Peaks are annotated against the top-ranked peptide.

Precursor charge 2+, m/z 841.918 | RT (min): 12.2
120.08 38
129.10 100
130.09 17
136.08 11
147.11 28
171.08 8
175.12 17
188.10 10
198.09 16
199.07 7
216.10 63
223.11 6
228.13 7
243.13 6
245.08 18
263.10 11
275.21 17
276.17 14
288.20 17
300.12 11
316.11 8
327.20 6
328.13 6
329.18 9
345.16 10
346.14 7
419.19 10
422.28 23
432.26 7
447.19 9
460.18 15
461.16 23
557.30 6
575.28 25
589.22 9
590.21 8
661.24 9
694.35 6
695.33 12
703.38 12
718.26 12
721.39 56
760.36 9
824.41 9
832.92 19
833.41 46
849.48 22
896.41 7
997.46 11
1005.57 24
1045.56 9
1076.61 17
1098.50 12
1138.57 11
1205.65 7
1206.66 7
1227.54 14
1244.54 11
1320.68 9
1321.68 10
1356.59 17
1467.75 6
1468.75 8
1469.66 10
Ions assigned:
| m/z | ion |
|---|---|
| 120.08 | immonium F |
| 129.10 | y1-H2O |
| 130.09 | y1-NH3 |
| 147.11 | y1 |
| 188.10 | a2 |
| 198.09 | b2-H2O |
| 199.07 | b2-NH3 |
| 216.10 | b2 |
| 228.13 | internal AGV |
| 245.08 | internal DE |
| 263.10 | internal FD |
| 275.21 | y2 |
| 276.17 | internal FK |
| 300.12 | internal PSD |
| 316.11 | internal DEA |
| 345.16 | b3-H2O |
| 346.14 | b3-NH3 |
| 422.28 | y3 |
| 447.19 | internal PSDF |
| 460.18 | b4-H2O |
| 461.16 | b4-NH3 |
| 575.28 | internal PSDFK |
| 589.22 | b5-H2O |
| 590.21 | b5-NH3 |
| 661.24 | b6-NH3 |
| 703.38 | y6-H2O |
| 718.26 | b7-NH3 |
| 721.39 | y6 |
| 832.92 | parent-H2O++ |
| 833.41 | parent-NH3++ |
| 849.48 | y7 |
| 1005.57 | y9 |
| 1076.61 | y10 |
| 1205.65 | y11 |
| 1206.66 | y11 iso1 |
| 1244.54 | b12-NH3 |
| 1320.68 | y12 |
| 1321.68 | y12 iso1 |
| 1467.75 | y13 |
| 1468.75 | y13 iso1 |
Candidate: QSFDEAGVKPSDFKK
Match probability: 0.90
PTMs: none
Monoisotopic mass: 1681.8312 Da
Matched intensity: 76%
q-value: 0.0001
Order not shown by the fragments: Q1-S2, G7-V8, P10-D12

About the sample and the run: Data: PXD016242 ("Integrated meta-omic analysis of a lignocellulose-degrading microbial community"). Conditions of this sample: organism: SEM1b microbial consortium (Ruminiclostridium thermocellum, Coprothermobacter proteolyticus, Methanothermobacter thermautotrophicus and others); material: cells from culture; medium: spruce cellulose medium; time: 18 h. The enzyme used for digestion was trypsin. Data were collected with HCD fragmentation on Q Exactive.